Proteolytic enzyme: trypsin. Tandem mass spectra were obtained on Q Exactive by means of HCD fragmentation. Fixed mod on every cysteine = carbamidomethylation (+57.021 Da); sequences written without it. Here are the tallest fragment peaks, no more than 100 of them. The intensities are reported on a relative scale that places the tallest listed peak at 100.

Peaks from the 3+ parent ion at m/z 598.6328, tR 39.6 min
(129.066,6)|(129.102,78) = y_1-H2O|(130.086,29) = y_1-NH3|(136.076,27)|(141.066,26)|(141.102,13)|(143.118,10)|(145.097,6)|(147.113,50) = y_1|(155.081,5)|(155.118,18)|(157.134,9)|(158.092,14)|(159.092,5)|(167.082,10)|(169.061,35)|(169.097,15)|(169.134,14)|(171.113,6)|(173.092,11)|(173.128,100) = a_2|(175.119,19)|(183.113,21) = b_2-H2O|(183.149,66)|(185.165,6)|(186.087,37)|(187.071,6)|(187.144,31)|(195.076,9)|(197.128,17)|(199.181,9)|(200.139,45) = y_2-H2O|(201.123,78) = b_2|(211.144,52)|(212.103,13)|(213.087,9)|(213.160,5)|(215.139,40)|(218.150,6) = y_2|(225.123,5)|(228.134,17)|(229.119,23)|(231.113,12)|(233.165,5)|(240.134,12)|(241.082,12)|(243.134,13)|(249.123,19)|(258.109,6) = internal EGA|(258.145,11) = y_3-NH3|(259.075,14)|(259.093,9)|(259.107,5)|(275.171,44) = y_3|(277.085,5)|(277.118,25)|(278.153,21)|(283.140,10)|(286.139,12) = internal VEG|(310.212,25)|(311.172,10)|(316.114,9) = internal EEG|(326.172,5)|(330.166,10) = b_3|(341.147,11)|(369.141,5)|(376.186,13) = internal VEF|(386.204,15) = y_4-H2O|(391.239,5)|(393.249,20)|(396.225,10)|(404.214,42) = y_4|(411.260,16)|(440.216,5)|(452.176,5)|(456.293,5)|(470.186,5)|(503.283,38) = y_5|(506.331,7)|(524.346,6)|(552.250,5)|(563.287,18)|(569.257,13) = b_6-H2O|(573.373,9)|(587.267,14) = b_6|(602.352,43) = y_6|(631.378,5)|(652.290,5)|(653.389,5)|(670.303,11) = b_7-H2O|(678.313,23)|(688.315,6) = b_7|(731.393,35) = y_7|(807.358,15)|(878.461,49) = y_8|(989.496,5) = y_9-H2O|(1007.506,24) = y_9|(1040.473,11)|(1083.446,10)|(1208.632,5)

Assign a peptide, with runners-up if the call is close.
SLEEGATVEFEVVEGAK - 99%

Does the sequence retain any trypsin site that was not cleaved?
Missed cleavages: none.